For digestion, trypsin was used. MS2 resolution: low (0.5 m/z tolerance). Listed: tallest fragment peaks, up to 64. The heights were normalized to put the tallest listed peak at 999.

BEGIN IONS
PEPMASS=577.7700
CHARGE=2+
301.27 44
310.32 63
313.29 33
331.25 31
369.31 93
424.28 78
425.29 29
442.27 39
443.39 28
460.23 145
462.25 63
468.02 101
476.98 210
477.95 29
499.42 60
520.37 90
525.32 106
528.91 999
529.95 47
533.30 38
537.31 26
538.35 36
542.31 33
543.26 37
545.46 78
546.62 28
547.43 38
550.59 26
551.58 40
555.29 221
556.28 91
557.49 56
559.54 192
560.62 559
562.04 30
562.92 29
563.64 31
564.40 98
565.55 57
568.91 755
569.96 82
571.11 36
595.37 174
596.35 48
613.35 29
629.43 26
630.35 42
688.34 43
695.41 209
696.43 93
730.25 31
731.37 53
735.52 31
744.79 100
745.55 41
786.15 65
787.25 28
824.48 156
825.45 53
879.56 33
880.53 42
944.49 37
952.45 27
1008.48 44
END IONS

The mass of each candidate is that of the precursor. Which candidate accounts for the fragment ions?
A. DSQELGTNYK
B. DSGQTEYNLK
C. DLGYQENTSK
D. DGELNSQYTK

Candidate A. Looking at matched b and y ions, we get 13 for A, 5 for B, 2 for C and 5 for D.

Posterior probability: 99%
Explained peaks:
ion	m/z
p-H2O^2	568.91
b5-H2O	555.29
y8^2	476.98
y6	695.41
y7	824.48
b4	460.23
y4	525.32
y8-H2O^2	468.02
y5-H2O	564.40
y6 isotope	696.43
y9^2	520.37
y3	424.28
y2	310.32
b7	731.37
y7 isotope	825.45
b9	1008.48
b6	630.35
b4-H2O	442.27
b3	331.25
y3 isotope	425.29
b6-NH3	613.35
y8	952.45